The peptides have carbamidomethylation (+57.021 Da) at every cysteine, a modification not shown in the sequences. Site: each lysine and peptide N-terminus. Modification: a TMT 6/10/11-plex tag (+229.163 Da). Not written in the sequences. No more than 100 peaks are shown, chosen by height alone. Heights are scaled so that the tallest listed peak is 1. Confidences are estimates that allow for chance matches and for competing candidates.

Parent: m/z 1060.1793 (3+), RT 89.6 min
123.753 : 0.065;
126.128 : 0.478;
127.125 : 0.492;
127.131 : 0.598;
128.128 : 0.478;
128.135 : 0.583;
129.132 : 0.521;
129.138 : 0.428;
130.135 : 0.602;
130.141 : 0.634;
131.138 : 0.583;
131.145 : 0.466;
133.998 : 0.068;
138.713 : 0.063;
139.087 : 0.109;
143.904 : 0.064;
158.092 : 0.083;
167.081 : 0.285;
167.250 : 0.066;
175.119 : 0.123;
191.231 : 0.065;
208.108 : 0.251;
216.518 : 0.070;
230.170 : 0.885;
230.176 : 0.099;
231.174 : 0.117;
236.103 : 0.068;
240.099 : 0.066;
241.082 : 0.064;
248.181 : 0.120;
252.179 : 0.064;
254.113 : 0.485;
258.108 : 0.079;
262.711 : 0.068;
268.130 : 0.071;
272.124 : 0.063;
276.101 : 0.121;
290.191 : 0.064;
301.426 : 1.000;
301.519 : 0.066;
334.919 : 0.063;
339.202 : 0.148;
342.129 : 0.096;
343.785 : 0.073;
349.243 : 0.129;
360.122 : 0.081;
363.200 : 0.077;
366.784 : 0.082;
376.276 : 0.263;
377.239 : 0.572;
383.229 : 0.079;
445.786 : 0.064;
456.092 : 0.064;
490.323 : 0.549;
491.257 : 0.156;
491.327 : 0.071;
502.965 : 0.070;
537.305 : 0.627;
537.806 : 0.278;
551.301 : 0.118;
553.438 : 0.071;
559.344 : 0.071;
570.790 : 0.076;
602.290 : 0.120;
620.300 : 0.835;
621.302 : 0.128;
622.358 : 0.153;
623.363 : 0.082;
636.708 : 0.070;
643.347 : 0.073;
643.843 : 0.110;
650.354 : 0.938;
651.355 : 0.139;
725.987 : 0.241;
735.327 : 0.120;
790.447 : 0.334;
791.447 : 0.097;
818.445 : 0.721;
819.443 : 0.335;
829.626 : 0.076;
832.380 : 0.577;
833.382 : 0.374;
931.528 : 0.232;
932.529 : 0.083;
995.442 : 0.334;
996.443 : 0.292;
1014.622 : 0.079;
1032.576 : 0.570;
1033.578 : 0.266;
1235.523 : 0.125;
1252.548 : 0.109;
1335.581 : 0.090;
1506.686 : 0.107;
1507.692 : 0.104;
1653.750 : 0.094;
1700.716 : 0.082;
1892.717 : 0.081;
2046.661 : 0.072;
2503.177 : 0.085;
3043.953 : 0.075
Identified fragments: 175.119 is y1 +R; 363.200 is y3 +TS; 491.257 is y4 +Q; 620.300 is y5 +E; 735.327 is y6 +D; 832.380 is y7 +P; 995.442 is y8 +Y; 1252.548 is y10 +QE; 377.239 is b1 +F; 490.323 is b2 +L; 650.354 is b3 +C; 818.445 is b5 +PA; 931.528 is b6 +I; 158.092 is y1-NH3; 602.290 is y5-H2O; 1235.523 is y10-NH3; 1335.581 is y11-CH4SO; 349.243 is a1; 622.358 is a3; 790.447 is a5; 240.099 is int(QE-H2O); 254.113 is int(SPS-H2O); 258.108 is int(QE); 272.124 is int(SPS); 276.101 is int(M[Oxidation]Q); 342.129 is int(PDE); 230.170 is intact tag; 126.128 is reporter ion; 127.125 is reporter ion; 127.131 is reporter ion; 128.128 is reporter ion; 128.135 is reporter ion; 129.132 is reporter ion; 129.138 is reporter ion; 130.135 is reporter ion; 130.141 is reporter ion; 131.138 is reporter ion; 131.145 is reporter ion; 231.174 is intact tag isotope; 491.327 is b2 isotope; 621.302 is y5 isotope; 623.363 is a3 isotope; 651.355 is b3 isotope; 791.447 is a5 isotope; 819.443 is b5 isotope; 833.382 is y7 isotope; 932.529 is b6 isotope; 996.443 is y8 isotope
Best match: FLCPAIM[Oxidation]SPSLFGLM[Oxidation]QEYPDEQTSR
Confidence: secure
Also possible: none
Mods: oxidation on M7 and oxidation on M15; Elemental formula: C137[13C]4H217N32[15N]O44S3; Protein: Ras/Rap GTPase-activating protein SynGAP (Syngap1, F6SEU4); Taxon: Mus musculus; Measured neutral mass: 3177.516 Da; Residues the ladder does not order: P4-A5, M7-M15, Q16-E17, T23-S24

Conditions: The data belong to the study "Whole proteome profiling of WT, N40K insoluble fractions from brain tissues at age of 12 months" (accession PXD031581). The analysed material came from Mus musculus. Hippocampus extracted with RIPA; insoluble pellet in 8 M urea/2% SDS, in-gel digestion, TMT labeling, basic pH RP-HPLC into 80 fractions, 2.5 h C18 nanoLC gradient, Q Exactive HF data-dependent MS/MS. Conditions of this sample: run type: fraction series; material: hippocampus; time: 12 months of age; extract: RIPA-insoluble fraction (8 M urea, 2% SDS); tmt mix: wild type and N40K transgenic; fraction: 36. Protein cleavage by trypsin. Instrument: Q Exactive HF, HCD.